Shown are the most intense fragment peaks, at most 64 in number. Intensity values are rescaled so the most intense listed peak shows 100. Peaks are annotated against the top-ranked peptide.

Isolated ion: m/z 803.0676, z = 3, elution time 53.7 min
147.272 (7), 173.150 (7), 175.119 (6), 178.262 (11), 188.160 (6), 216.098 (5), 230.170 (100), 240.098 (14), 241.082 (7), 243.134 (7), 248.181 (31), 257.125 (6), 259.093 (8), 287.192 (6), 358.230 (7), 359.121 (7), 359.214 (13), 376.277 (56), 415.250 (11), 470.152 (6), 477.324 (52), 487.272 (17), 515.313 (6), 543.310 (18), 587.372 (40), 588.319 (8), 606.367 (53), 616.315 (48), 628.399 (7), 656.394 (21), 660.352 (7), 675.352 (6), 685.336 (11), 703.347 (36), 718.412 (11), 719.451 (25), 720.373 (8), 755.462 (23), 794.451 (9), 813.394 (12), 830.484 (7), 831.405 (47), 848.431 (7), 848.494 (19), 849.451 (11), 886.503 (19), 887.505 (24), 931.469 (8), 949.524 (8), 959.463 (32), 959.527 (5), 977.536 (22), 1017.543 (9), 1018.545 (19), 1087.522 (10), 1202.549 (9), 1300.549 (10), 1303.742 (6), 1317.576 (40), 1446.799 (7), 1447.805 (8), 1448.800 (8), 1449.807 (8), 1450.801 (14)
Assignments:
tag ion: 230.170
y1: 376.277
y3: 606.367
y2: 477.324
b3: 616.315
b5: 831.405
b9: 1317.576
b4: 703.347
b6: 959.463
y4: 719.451
y6: 977.536
y5: 848.494
b2: 487.272
b1: 359.214
b5-H2O: 813.394
b4-H2O: 685.336
b7: 1087.522
b9-NH3: 1300.549
b8: 1202.549
a3: 588.319
a6: 931.469
int(EE): 259.093
int(QDD): 359.121
int(IE): 243.134
y5-H2O: 830.484
int(EE-H2O): 241.082
a4: 675.352
int(QQ): 257.125
y6-H2O: 959.527
int(SQ): 216.098
Plausible peptides:
1) (tmt)-EQESQQQDDIEELETK(tmt) (99%)
Mods: a TMT 6/10/11-plex tag on the N-terminus and a TMT 6/10/11-plex tag on K16
Theoretical neutral mass: 2406.1804 Da
Intensity explained: 63%
Bonds covered: 15 of 15
Likely co-fragmented peptide: (tmt)-GQQLVMMPNK(tmt), charge 2, m/z 802.46; its peaks: b2 415.250, b3 543.310, y3 587.372, b4 656.394, y4 718.412, b5 755.462, y5 849.451, b6 886.503, b7 1017.543

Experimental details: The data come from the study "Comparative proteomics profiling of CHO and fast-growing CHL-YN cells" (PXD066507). The sample under study is from Cricetulus griseus. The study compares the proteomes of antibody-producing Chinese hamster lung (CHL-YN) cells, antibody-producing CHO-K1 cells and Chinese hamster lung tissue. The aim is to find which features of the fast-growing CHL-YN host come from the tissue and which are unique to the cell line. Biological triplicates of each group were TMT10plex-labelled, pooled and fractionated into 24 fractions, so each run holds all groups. Recorded for this sample: tmt channels: CHO-K1-IgG cells, CHL-YN-IgG cells, lung tissue (triplicates); fraction: 12. Proteolytic enzyme: trypsin. Spectra were acquired by HCD fragmentation; the instrument was Orbitrap Fusion Lumos.